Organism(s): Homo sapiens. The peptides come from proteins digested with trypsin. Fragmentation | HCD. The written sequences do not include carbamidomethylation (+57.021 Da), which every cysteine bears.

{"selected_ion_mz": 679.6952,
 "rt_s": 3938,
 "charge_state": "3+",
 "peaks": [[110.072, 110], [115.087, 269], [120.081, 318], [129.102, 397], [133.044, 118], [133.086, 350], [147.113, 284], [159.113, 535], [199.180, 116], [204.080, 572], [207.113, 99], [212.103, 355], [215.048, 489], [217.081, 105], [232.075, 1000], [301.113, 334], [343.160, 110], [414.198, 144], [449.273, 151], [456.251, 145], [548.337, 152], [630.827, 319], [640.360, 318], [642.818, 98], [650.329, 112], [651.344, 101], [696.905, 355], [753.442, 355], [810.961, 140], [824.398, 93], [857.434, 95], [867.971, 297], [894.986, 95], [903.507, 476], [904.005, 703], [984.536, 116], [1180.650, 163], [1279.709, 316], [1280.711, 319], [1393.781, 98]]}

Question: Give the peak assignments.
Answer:
147.113	y1
449.273	y4
548.337	y5
1180.650	y10
1279.709	y11
640.360	y11^2+
696.905	y12^2+
753.442	y13^2+
810.961	y14^2+
867.971	y15^2+
903.507	y16^2+
232.075	b2
857.434	b8
129.102	y1-18
894.986	y16-17^2+
204.080	a2
301.113	int. AND
343.160	int. NDL
414.198	int. ANDL
120.081	Imm-F
133.044	Imm-C(cam)
904.005	y16^2+ isotope
1280.711	y11 isotope

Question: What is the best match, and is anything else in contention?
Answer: ACANDLLVDEFLKVSSKK, probability 99%

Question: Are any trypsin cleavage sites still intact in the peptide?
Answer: 2 missed, following K13 and K17.

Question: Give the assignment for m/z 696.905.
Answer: It is y12^2+ at m/z 696.905: the last 12 residues (LVDEFLKVSSKK), charge 2+.

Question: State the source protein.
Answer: Mitogen-activated protein kinase kinase kinase 5 (MAP3K5, Q99683), residues 927 to 944.

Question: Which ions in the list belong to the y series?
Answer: y1, y4, y5, y10, y11, y12, y13, y14, y15 and y16.